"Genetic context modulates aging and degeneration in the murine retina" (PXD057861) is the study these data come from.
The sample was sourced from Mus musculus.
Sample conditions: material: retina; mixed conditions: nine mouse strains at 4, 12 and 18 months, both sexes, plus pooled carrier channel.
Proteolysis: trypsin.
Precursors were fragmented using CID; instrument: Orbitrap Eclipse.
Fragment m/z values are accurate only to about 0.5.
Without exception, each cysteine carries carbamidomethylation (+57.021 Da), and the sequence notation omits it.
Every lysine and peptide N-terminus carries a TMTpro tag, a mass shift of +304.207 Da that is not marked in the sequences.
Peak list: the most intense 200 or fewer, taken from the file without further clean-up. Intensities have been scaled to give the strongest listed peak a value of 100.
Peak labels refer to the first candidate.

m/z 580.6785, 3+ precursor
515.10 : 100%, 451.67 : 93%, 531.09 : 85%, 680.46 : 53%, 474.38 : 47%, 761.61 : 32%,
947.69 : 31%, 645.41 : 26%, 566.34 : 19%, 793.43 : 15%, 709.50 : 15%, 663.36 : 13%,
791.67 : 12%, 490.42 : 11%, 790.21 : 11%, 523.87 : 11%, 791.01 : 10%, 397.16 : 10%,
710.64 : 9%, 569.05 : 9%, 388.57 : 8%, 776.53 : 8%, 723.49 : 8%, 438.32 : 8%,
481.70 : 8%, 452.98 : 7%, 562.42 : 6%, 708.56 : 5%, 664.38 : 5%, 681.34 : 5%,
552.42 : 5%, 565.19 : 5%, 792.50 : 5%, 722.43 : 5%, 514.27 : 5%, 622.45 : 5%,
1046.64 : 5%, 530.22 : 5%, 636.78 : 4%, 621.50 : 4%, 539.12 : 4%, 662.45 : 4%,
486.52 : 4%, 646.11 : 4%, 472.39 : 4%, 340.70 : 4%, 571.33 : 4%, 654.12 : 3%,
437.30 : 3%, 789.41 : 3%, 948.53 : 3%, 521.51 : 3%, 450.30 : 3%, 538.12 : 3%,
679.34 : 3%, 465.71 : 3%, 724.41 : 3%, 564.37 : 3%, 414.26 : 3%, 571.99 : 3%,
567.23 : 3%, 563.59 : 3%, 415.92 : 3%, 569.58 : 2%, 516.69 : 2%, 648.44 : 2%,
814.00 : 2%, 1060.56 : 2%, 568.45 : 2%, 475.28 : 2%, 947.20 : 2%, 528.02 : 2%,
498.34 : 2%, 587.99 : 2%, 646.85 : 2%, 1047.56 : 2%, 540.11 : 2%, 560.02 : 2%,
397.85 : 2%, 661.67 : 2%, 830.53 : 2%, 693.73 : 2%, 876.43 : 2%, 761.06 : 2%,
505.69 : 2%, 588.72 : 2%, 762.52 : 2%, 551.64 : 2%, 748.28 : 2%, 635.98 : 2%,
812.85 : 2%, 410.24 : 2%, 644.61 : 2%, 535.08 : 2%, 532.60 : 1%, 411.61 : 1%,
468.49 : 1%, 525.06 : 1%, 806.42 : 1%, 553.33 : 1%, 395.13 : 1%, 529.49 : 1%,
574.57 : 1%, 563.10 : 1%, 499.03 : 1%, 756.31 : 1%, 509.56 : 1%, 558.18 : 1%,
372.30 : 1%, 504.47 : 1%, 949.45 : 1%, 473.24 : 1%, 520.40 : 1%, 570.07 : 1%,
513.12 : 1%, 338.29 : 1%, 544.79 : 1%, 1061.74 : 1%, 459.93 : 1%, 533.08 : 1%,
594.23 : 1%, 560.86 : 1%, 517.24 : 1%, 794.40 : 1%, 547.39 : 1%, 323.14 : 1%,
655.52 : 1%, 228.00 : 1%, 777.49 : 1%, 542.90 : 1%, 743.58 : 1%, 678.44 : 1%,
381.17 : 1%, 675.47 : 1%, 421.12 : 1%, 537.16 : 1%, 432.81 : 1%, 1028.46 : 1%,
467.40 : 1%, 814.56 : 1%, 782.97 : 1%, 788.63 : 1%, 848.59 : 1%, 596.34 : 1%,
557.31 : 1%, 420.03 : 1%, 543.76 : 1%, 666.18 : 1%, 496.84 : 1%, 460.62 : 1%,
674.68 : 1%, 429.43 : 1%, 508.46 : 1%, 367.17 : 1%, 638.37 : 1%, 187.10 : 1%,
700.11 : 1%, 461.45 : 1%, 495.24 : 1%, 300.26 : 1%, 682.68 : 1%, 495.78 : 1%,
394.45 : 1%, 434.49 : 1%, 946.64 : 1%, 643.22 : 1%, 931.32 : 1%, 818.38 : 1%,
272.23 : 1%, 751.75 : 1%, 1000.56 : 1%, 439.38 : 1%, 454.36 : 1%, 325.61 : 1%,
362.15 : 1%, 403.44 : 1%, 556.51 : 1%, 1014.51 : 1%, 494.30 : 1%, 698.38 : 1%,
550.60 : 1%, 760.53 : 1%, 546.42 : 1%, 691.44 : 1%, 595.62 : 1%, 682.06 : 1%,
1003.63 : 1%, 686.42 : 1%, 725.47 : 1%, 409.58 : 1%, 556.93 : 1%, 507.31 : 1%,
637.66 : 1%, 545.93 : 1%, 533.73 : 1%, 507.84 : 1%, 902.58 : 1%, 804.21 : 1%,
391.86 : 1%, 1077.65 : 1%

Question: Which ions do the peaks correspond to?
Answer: 451.67 y1, 566.34 y2, 680.46 y3, 793.43 y4, 397.16 y4++, 490.42 y5++, 654.12 y8++, 648.44 b3, 761.61 b4, 947.69 b5, 474.38 b5++, 531.09 b6++, 662.45 y3-H2O, 663.36 y3-NH3, 388.57 y4-H2O++, 567.23 y2 isotope, 664.38 y3-NH3 isotope, 681.34 y3 isotope, 762.52 b4 isotope, 794.40 y4 isotope, 948.53 b5 isotope

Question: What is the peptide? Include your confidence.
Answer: ELTLWINDK, secure

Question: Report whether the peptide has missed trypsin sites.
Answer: There are none.

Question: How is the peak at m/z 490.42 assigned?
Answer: What appears at m/z 490.42 is y5++, namely the last 5 residues (WINDK), charge 2+.

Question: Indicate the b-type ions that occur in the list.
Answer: b3, b4, b5 and b6.